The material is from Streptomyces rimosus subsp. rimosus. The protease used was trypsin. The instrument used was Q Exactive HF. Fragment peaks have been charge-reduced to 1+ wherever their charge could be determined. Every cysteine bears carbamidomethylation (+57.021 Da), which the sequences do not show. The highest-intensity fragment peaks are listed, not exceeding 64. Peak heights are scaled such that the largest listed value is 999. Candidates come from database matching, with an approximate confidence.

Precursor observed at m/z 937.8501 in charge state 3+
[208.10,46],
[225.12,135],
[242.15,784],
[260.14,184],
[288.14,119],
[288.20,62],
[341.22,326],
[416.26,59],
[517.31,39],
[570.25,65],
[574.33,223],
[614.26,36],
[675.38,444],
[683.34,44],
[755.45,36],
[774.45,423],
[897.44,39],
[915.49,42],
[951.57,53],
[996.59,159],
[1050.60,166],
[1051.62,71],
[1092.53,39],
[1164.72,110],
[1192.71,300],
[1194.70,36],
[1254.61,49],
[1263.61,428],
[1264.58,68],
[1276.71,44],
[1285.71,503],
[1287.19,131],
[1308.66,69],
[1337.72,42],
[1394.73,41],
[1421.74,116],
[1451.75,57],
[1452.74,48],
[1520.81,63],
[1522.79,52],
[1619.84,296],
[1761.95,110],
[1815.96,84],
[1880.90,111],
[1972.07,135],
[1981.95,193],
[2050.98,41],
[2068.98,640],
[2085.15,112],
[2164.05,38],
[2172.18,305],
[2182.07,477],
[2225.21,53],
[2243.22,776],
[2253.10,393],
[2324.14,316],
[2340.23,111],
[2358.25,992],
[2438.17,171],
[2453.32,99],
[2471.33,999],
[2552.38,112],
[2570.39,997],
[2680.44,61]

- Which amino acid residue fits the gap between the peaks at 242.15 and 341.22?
  The interval measures 99.07 and matches valine (V), residue mass 99.07.

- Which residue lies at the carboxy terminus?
  Residue: arginine (R).

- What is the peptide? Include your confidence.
  LQVLDASLRPVPAGGTGELYVTGTGLAR
Assignment confidence: 99%

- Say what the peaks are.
  m/z 225.12: b2-NH3
m/z 242.15: b2
m/z 341.22: b3
m/z 416.26: y4
m/z 517.31: y5
m/z 574.33: y6
m/z 675.38: y7
m/z 774.45: y8
m/z 996.59: b9
m/z 1050.60: y10
m/z 1164.72: a11
m/z 1192.71: b11
m/z 1276.71: y26-H2O^2+
m/z 1285.71: y26^2+
m/z 1337.72: y13
m/z 1394.73: y14
m/z 1451.75: y15
m/z 1522.79: y16
m/z 1619.84: y17
m/z 1761.95: b18
m/z 1815.96: y19
m/z 1972.07: y20
m/z 2085.15: y21
m/z 2172.18: y22
m/z 2225.21: y23-H2O
m/z 2243.22: y23
m/z 2340.23: y24-H2O
m/z 2358.25: y24
m/z 2453.32: b25
m/z 2471.33: y25
m/z 2552.38: y26-H2O
m/z 2570.39: y26
m/z 2680.44: y27-H2O

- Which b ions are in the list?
  b2, b3, b9, b11, b18 and b25.

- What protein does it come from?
  Tyrocidine synthase 3 (tycC3, A0ABY3YY77), residues 312 to 339.